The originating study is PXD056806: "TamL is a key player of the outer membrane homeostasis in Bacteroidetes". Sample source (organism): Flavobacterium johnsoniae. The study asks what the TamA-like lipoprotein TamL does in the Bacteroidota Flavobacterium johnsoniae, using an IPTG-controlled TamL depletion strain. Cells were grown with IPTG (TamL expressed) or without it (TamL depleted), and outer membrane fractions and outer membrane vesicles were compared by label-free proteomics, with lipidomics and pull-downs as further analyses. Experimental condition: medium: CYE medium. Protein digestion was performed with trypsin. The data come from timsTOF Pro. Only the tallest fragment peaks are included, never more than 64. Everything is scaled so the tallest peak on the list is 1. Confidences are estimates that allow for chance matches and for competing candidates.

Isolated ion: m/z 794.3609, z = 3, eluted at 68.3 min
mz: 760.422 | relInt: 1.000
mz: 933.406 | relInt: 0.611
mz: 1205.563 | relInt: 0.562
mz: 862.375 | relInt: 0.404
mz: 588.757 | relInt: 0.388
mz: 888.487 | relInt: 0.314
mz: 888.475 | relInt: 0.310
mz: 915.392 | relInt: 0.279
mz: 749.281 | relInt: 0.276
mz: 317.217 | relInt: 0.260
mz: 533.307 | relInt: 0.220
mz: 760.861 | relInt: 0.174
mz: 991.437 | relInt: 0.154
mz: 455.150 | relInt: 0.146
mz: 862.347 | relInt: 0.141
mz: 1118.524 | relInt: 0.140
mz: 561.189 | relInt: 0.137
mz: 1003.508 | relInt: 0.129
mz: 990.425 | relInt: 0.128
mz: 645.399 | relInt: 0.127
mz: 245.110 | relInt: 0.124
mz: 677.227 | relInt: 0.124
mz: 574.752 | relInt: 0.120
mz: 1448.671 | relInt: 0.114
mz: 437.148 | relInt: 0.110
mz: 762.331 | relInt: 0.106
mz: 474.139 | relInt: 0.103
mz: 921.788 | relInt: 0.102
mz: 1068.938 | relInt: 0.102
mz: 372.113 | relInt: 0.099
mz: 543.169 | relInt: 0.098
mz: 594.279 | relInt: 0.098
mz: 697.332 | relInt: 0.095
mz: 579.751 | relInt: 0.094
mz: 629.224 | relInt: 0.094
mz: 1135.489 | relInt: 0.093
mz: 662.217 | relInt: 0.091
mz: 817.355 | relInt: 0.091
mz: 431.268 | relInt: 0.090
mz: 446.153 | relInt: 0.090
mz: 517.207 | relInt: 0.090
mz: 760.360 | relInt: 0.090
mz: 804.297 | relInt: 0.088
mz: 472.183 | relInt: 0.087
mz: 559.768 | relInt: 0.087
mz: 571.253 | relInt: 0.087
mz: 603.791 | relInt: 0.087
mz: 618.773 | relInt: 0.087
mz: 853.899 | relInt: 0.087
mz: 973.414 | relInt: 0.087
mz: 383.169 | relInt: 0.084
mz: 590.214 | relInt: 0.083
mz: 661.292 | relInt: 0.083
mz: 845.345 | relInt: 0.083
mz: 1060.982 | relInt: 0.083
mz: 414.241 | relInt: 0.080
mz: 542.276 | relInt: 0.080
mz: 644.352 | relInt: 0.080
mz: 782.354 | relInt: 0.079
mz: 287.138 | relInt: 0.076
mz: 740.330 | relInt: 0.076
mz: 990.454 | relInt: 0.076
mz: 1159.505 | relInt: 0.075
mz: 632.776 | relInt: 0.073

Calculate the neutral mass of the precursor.
It is 2380.061 Da, since (m/z − 1.00728) × 3 gives that value.

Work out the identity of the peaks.
ion	m/z
y3+	317.217
y4+	431.268
y6+	645.399
y7+	760.422
y9+	888.475
y10+	1003.508
y11+	1118.524
y11++	559.768
y12+	1205.563
y14+	1448.671
y15++	760.360
b5+	472.183
b8+	749.281
b9+	862.375
b10+	933.406
b11+	990.425
y4-NH3+	414.241
y12-H2O++	594.279
b5-NH3+	455.150
b9-NH3+	845.345
b10-H2O+	915.392
b11-NH3+	973.414
int TNA	287.138
b11+ M+1	991.437

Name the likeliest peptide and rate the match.
QGNGDYGGIAGWSDDGADITNAVK
Confidence: 0.99

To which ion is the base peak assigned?
m/z 760.422 = y7+; the last 7 residues (DITNAVK), charge 1+.

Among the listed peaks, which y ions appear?
y3, y4, y6, y7, y9, y10, y11, y12, y14 and y15.

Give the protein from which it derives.
GldJ (gldJ, Q8KRM8), residues 320 to 343 (not unique: other genes encoding it, 1).